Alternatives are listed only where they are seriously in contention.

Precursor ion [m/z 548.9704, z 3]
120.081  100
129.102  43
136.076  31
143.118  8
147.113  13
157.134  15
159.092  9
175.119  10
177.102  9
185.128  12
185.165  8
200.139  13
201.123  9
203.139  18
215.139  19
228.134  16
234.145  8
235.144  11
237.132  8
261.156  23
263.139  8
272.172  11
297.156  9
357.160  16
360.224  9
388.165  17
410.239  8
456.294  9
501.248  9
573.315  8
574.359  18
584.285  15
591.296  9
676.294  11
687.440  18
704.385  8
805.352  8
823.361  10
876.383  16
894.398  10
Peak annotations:
129.102: a1
147.113: y1
200.139: a2
228.134: b2
261.156: y2
360.224: y3
388.165: b3
501.248: b4
574.359: y5
584.285: b5-H2O
687.440: y6
Interpretation: [+57.0215]-VAC[+57.0215]ITEQVLTLVNK - likely
Precursor neutral mass: 1643.889 Da

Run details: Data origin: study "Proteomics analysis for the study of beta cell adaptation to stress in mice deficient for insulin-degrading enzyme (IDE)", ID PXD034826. Sample from Mus musculus. The sample: strain: NOD; material: pancreatic islets. Protease used: trypsin. The peptides were measured on timsTOF. Multiply charged fragments may be listed at their singly charged m/z, since the data were charge-deconvoluted.